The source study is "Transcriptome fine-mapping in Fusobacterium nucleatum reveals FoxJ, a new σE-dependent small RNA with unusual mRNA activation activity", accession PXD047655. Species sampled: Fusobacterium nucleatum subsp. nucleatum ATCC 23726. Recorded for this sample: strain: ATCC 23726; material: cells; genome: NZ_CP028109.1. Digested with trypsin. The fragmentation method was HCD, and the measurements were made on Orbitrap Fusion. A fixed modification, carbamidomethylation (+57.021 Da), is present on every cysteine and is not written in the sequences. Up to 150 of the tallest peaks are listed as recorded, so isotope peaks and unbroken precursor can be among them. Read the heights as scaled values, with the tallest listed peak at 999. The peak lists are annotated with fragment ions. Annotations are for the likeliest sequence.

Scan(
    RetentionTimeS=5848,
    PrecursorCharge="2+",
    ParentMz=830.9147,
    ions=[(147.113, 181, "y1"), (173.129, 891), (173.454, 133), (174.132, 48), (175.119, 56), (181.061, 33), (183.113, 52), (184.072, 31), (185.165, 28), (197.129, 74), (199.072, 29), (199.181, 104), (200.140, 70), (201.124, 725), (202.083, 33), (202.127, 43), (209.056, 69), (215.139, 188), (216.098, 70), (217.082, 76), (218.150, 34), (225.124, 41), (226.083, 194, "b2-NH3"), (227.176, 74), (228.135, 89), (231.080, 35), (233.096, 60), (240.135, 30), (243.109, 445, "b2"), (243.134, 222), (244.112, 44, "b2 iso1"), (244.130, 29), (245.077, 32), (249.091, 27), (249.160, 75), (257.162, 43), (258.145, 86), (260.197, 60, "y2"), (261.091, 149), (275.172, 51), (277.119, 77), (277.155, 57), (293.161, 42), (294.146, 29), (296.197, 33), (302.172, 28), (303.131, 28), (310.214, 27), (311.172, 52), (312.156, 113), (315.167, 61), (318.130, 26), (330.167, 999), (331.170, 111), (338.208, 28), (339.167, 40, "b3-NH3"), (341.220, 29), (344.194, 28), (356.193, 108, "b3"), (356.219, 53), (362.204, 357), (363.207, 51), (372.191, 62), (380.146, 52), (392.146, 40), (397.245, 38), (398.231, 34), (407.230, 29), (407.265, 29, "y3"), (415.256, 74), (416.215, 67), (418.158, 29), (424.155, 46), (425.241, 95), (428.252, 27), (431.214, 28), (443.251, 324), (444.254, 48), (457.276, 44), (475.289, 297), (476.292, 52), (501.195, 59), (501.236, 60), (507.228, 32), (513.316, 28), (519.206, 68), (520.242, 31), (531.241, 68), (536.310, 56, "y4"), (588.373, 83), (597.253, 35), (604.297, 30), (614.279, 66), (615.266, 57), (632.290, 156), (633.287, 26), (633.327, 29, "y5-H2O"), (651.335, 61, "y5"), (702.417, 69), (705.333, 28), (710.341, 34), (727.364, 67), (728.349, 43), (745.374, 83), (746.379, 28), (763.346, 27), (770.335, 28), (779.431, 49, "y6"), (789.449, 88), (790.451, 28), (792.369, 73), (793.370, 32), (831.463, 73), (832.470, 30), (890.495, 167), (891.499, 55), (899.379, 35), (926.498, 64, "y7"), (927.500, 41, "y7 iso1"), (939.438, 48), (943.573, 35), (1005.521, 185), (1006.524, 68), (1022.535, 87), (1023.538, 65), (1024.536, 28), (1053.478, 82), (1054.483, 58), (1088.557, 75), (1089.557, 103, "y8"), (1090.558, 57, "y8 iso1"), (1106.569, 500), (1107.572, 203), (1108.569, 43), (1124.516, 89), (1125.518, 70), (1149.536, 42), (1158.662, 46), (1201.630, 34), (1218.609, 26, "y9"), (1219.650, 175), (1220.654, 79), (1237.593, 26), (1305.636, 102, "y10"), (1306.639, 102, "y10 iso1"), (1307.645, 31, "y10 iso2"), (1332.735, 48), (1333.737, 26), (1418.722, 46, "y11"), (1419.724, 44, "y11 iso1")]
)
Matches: {"NQISEYFKDEFLK": "90%"}
Modifications: none
Formula: C77H113N17O24
Theoretical neutral mass: 1659.8144 Da
Matched intensity: 14%
Backbone bonds with an ion: 11 of 12
From protein: ATPase (HMPREF0397_1698, D5RER3)
Another precursor seems to contribute: SIELITDTSNILSQK, charge 2, m/z 831.45; its peaks: b2 201.124, y2 275.172, b3 330.167, y3 362.204, b4 443.251, y4 475.289, y5 588.373, y6 702.417, y7 789.449, y8 890.495, y9 1005.521, y10 1106.569, y11 1219.650, y12 1332.735